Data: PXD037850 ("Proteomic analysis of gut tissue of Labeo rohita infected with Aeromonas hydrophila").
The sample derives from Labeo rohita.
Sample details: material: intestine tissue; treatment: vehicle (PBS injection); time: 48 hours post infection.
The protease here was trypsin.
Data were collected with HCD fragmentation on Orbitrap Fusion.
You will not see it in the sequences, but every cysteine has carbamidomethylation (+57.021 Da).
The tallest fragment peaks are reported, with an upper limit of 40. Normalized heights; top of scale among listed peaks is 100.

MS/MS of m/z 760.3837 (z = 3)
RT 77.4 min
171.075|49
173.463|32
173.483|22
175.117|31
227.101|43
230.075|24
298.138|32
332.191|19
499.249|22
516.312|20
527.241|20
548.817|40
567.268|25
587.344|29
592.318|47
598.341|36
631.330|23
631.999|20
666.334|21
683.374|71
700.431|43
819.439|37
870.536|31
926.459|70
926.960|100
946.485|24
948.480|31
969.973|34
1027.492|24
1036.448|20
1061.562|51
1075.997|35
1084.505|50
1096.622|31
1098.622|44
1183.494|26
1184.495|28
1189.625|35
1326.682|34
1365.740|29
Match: ANIHMVEDGSEPEAVLAALGQK - 90%
Error: +1.3 ppm
Share of listed intensity explained: 26%
Backbone bonds with an ion: 8 of 21
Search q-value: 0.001
Order not fixed by the main ion series: A1-M5, E7-E11, P12-E13, A14-V15, A18-L19, G20-K22
Ion assignments: 332.191 y3, 516.312 y5, 587.344 y6, 700.431 y7, 870.536 y9, 1096.622 y11, 548.817 y11(2+), 567.268 b5, 666.334 b6, 1183.494 b11, 1036.448 b10-H2O, 298.138 int PEA, 1184.495 b11 M+1